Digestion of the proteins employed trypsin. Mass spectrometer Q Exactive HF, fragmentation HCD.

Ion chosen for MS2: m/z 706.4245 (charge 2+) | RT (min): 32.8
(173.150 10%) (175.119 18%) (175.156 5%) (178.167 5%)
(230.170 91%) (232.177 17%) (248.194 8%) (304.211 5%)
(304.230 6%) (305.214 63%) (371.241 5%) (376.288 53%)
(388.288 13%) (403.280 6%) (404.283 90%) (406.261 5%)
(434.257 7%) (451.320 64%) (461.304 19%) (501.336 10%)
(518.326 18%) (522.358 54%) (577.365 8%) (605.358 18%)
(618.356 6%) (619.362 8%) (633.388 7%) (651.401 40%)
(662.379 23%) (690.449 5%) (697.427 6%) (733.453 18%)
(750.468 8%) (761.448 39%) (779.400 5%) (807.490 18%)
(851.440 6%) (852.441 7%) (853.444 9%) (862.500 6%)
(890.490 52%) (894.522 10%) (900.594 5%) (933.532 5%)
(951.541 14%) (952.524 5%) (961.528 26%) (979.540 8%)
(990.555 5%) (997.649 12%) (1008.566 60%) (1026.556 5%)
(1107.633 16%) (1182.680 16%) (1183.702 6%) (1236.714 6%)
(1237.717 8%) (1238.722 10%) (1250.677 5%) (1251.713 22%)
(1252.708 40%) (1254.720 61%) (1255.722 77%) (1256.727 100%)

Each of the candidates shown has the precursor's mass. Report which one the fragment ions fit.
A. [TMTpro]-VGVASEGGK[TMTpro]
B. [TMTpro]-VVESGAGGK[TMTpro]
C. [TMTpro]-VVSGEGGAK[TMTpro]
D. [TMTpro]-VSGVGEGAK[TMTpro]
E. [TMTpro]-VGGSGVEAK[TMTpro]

Which one? E, [TMTpro]-VGGSGVEAK[TMTpro]. Matches among the b and y ions: 6 for A, 4 for B, 6 for C, 6 for D and 16 for E.

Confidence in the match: 99%
Labelled peaks: 451.320 -> y1; 522.358 -> y2; 651.401 -> y3; 750.468 -> y4; 807.490 -> y5; 894.522 -> y6; 951.541 -> y7; 1008.566 -> y8; 404.283 -> b1; 461.304 -> b2; 518.326 -> b3; 605.358 -> b4; 662.379 -> b5; 761.448 -> b6; 890.490 -> b7; 961.528 -> b8; 633.388 -> y3-H2O; 933.532 -> y7-H2O; 990.555 -> y8-H2O; 376.288 -> a1; 577.365 -> a4; 733.453 -> a6; 862.500 -> a7; 305.214 -> tag ion